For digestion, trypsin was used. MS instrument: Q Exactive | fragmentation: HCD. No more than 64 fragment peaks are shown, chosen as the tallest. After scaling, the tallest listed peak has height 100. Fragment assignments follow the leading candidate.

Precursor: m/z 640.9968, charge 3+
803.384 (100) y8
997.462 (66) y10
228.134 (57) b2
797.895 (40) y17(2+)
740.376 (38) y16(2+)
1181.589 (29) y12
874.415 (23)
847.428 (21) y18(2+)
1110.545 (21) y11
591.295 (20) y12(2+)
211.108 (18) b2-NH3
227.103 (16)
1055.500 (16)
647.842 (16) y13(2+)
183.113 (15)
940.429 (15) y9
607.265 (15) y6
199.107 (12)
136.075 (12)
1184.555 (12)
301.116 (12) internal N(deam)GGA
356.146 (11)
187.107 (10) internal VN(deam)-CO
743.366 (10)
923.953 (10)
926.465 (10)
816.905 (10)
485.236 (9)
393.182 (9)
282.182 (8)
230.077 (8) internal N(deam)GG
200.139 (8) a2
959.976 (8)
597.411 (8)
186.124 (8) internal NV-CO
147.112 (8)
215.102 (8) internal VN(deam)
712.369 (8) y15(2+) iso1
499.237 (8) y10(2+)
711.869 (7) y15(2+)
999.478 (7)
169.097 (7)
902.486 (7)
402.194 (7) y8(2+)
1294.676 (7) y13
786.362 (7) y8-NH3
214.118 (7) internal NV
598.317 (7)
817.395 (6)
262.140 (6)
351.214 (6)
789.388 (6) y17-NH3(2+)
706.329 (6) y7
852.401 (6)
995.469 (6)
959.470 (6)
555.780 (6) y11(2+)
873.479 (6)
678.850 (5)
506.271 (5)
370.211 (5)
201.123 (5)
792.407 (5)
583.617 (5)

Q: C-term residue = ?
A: Arginine (R)

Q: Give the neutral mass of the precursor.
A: Using (m/z − 1.00728) × 3, the mass is 1919.969 Da.

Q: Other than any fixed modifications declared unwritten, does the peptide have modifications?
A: Yes. To be listed: deamidation on N4 and carbamidomethylation on C19.

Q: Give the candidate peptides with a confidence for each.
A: LNVN(deam)GGAIAIGHPVGASGC(cam)R (firm, 99%)

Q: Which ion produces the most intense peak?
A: m/z 803.384: y8, the last 8 residues (PVGASGCR), charge 1+.